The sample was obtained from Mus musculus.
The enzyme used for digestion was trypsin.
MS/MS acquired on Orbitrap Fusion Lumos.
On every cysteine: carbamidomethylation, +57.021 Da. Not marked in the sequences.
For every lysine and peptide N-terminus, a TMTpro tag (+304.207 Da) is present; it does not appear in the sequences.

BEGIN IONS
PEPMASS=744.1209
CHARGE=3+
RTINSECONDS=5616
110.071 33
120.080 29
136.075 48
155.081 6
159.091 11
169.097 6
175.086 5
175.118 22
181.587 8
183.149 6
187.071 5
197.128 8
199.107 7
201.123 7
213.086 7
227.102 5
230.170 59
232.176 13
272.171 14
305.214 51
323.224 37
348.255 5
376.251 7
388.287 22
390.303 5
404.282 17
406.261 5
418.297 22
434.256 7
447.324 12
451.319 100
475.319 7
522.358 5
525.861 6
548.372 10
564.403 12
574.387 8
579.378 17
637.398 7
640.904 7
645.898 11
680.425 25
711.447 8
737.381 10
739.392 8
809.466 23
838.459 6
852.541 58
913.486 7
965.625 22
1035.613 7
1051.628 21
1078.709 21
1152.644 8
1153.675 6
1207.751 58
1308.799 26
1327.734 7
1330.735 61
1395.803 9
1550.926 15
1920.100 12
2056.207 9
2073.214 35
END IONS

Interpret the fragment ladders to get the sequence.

Precursor neutral mass is 2229.341 Da (m/z 744.1209, charge state 3+).

y ions read from the C-terminal end; the starting point is water plus a proton (19.018):
y1 451.319: +432.301 = K(+304.21)
y2 579.378: +128.059 = Q
y3 680.425: +101.047 = T
y4 809.466: +129.041 = E
y ion 1152.644: +343.178 = a gap of unknown composition
Delta mass, final y ion to intact peptide (MH+): 1077.70 = a gap of unknown composition

The b series goes from the N-terminus, and its starting value is a proton (1.007):
b2 852.541: +851.534 = a gap consistent with D + K(+304.21), after taking off the terminal +304.21
b3 965.625: +113.084 = L/I
b4 1078.709: +113.084 = L/I
b5 1207.751: +129.042 = E
b6 1308.799: +101.048 = T
b8 1550.926: +242.127 = a gap consistent with E + L/I
From the final b ion to the full peptide (MH+, water subtracted): 661.41 = a gap of unknown composition

From b 1308.799, y 809.466 and the neutral mass: 113.09 = L/I

Together the steps give [851.534]LLETLETQK, with each open stretch written as its mass. Mass does not tell L from I, so L stands for either.

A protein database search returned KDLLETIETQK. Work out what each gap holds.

Gap 851.534 -> [+304.2071]-K[+304.2071]D (851.536)
The whole peptide comes to 2229.340 Da, against 2229.341 measured.

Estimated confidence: very high, 99%
What each peak is:
- y1, 451.319
- y2, 579.378
- y3, 680.425
- y4, 809.466
- y7, 1152.644
- b2, 852.541
- b3, 965.625
- b4, 1078.709
- b5, 1207.751
- b6, 1308.799
- b7^2, 711.447
- b8, 1550.926
- b6-H2O^2, 645.898
- intact tag, 305.214